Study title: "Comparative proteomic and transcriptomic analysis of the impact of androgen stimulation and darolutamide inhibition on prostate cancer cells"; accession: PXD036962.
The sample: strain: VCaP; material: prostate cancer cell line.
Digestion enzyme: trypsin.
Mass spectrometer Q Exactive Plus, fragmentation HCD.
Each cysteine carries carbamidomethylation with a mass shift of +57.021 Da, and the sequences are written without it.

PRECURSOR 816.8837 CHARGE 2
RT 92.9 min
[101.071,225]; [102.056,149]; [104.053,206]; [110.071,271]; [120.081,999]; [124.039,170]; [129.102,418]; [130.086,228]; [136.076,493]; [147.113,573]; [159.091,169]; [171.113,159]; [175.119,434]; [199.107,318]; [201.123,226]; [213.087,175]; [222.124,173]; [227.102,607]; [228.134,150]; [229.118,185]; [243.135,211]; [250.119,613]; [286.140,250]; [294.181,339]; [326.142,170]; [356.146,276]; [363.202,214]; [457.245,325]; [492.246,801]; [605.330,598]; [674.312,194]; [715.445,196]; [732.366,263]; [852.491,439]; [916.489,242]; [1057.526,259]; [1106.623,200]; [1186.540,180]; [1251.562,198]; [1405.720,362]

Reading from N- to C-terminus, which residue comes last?
That is lysine (K).

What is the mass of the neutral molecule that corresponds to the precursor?
Multiplying (m/z − 1.00728) by 2 gives a neutral mass of 1631.753 Da.

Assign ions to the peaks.
immonium Q at 101.071, immonium E at 102.056, immonium M at 104.053, immonium F at 120.081, y1-18 at 129.102, y1-17 at 130.086, immonium Y at 136.076, y1 at 147.113, b2 at 171.113, b3 at 286.140, y2 at 294.181, int PEE at 356.146, y3 at 457.245, y10(2+) at 674.312, y5 at 732.366

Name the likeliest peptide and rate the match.
LGDPEELM[+15.9949]FQYFK - 0.99

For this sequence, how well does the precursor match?
Theory gives m/z 816.8843; the error is then -0.8 ppm.

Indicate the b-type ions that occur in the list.
b2 and b3.

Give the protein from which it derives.
N-alpha-acetyltransferase 25, NatB auxiliary subunit (NAA25, Q14CX7), residues 345 to 357.

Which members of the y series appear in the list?
y1, y2, y3, y5 and y10.